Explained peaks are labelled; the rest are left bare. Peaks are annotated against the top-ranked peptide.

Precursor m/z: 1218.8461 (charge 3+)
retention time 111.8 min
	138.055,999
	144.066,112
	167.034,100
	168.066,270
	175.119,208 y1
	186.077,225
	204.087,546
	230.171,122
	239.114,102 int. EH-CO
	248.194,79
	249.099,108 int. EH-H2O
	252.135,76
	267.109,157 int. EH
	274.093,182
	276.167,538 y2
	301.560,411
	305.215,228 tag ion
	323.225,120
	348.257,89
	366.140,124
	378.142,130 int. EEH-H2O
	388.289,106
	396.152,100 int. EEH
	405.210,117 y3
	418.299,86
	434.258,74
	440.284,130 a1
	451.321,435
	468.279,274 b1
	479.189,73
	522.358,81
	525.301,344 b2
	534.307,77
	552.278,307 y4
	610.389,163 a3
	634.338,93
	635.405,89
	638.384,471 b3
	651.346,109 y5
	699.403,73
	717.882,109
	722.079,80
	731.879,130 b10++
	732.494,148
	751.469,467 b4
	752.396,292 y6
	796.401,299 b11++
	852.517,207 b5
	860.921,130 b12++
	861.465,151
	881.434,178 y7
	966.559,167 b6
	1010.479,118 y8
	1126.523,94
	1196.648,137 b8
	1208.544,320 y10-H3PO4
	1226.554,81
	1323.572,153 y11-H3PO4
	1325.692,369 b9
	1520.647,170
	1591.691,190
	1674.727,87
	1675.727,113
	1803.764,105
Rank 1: (tmtpro)-YGLLTNTEEHEEM(ox)AS(ph)QDS(ph)EEETVFETR (confident)
Calculated monoisotopic mass: 3653.4966 Da | Mass error: +5.4 ppm | Backbone bonds with an ion: 19 of 26 | Organism: Mus musculus | Observed mass: 3653.516 Da | Residues whose order the peaks leave open: T7-E8, M13-E19

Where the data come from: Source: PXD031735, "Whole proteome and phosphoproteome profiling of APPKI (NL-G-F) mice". Biological source: Mus musculus. Sample conditions: material: brain. The protein sample was treated with trypsin for digestion. Instrument: Q Exactive HF; fragmentation: HCD.